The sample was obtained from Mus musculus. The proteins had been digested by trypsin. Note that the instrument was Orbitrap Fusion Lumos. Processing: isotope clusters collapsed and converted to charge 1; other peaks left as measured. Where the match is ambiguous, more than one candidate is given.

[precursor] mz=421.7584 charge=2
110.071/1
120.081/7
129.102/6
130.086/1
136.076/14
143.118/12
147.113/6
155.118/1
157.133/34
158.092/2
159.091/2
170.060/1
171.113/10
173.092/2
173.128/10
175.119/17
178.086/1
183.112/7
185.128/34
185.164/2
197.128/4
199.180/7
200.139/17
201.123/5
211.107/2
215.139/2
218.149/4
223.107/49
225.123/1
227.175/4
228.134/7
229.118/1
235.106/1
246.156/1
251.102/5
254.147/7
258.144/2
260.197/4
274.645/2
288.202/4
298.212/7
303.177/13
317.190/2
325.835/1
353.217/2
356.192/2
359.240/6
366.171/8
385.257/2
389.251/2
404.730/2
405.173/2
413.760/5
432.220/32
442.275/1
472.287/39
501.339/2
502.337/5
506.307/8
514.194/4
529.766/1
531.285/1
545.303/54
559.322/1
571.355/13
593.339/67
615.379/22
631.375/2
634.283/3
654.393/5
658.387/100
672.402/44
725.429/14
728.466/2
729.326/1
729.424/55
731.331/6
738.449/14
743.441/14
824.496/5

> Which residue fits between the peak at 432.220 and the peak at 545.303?
The step is 113.083; leucine or isoleucine (L/I) has residue mass 113.084 and matches it.

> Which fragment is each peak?
* 175.119 = y(1) +R
* 303.177 = y(2) +Q
* 432.220 = y(3) +T[Formyl]
* 545.303 = y(4) +I
* 658.387 = y(5) +I
* 729.424 = y(6) +A
* 185.128 = b(2) +IA
* 298.212 = b(3) +I
* 158.092 = y(1)-NH3
* 157.133 = a(2)

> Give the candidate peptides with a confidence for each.
1. IAIIT[Formyl]QR [high]
Likely interfering peptide: VATVSLPR (2+, m/z 421.76): b(2) 171.113, y(3) 385.257, y(4) 472.287, y(5) 571.355, y(6) 672.402, y(7) 743.441